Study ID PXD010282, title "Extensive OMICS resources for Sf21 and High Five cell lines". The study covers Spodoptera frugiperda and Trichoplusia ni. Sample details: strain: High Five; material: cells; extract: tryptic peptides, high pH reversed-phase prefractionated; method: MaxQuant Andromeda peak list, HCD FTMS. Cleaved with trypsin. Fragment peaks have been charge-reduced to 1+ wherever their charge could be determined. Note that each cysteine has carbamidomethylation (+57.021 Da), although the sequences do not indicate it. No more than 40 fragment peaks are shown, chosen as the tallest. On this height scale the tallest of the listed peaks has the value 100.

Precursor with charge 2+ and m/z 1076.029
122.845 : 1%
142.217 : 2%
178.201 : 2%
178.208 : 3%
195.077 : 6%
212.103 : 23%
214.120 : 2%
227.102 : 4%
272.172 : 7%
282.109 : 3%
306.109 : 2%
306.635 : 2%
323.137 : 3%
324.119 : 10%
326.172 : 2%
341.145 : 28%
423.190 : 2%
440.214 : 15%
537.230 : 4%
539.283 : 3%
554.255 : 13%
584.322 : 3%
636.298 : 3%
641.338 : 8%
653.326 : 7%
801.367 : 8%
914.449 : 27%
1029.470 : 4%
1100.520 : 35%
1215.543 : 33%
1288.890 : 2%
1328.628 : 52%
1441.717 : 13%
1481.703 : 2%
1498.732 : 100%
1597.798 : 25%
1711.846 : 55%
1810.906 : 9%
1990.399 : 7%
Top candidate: NPEVNVGILDADICGPSQPR, probability 99%
Modifications: only the fixed ones; Molecular formula: C90H147N27O32S; Calculated monoisotopic mass: 2150.0426 Da; Explained intensity: 95%; Bond coverage: 15 of 19; Protein's organism: Trichoplusia ni; Measured neutral mass: 2150.043 Da; Residues whose order the peaks leave open: N1-P2, P16-Q18, P19-R20
Fragment annotation:
122.845 : 1% "unknown"
142.217 : 2% "unknown"
178.201 : 2% "unknown"
178.208 : 3% "unknown"
195.077 : 6% "b2-NH3"
212.103 : 23% "b2"
214.120 : 2% "VN internal"
227.102 : 4% "PE internal"
272.172 : 7% "y2"
282.109 : 3% "unknown"
306.109 : 2% "unknown"
306.635 : 2% "unknown"
323.137 : 3% "b3-H2O"
324.119 : 10% "b3-NH3"
326.172 : 2% "PEV internal"
341.145 : 28% "b3"
423.190 : 2% "b4-NH3"
440.214 : 15% "b4"
537.230 : 4% "b5-NH3"
539.283 : 3% "PEVNV internal"
554.255 : 13% "b5"
584.322 : 3% "y5"
636.298 : 3% "b6-NH3"
641.338 : 8% "y6"
653.326 : 7% "b6"
801.367 : 8% "y7"
914.449 : 27% "y8"
1029.470 : 4% "y9"
1100.520 : 35% "y10"
1215.543 : 33% "y11"
1288.890 : 2% "unknown"
1328.628 : 52% "y12"
1441.717 : 13% "y13"
1481.703 : 2% "y14-NH3"
1498.732 : 100% "y14"
1597.798 : 25% "y15"
1711.846 : 55% "y16"
1810.906 : 9% "y17"
1990.399 : 7% "unknown"